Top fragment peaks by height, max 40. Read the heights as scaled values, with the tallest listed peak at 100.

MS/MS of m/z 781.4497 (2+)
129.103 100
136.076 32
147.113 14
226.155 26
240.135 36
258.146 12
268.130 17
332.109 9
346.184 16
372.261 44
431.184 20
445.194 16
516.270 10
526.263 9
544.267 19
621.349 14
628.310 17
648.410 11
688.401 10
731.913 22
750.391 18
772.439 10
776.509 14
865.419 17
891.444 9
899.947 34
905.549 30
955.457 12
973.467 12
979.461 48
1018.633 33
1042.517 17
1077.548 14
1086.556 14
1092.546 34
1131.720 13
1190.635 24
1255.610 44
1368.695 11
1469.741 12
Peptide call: VSDELIEKYLPKK [99%]
Calculated monoisotopic mass: 1560.8763 Da
Precursor error: +5.5 ppm
Share of listed intensity explained: 51%
Organism: Methanococcus maripaludis
Neutral mass: 1560.885 Da
Order taken from the database: D3-E4, P11-K12
Fragment annotation:
129.103 100 y1-H2O
136.076 32 immonium Y
147.113 14 y1
226.155 26 ?
240.135 36 ?
258.146 12 ?
268.130 17 ?
332.109 9 int. SDE
346.184 16 ?
372.261 44 y3
431.184 20 b4
445.194 16 int. SDEL
516.270 10 a5
526.263 9 ?
544.267 19 b5
621.349 14 ?
628.310 17 ?
648.410 11 y5
688.401 10 y11^2+
731.913 22 y12^2+
750.391 18 ?
772.439 10 prec-H2O^2+
776.509 14 y6
865.419 17 ?
891.444 9 ?
899.947 34 ?
905.549 30 y7
955.457 12 ?
973.467 12 ?
979.461 48 ?
1018.633 33 y8
1042.517 17 ?
1077.548 14 b9
1086.556 14 ?
1092.546 34 ?
1131.720 13 y9
1190.635 24 b10
1255.610 44 ?
1368.695 11 ?
1469.741 12 ?
Looks chimeric with: KEPSTPTMTIYLNDEFKGNR (3+, m/z 781.06): 258.146 = b2, 346.184 = y3, 621.349 = y5, 750.391 = y6, 865.419 = y7, 973.467 = b9, 979.461 = y8, 1086.556 = b10, 1092.546 = y9, 1255.610 = y10, 1368.695 = y11, 1469.741 = y12

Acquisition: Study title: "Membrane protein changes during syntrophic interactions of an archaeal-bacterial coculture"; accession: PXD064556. Species listed for the study: Nitratidesulfovibrio vulgaris str. Hildenborough and Methanococcus maripaludis S2. The sample: treatment: monoculture; material: whole cells; medium: CCMA medium, anaerobic, 37 °C; time: stationary phase. Peptides were produced with trypsin as the protease. Instrument used: Orbitrap Exploris 480. Fragmentation used: HCD.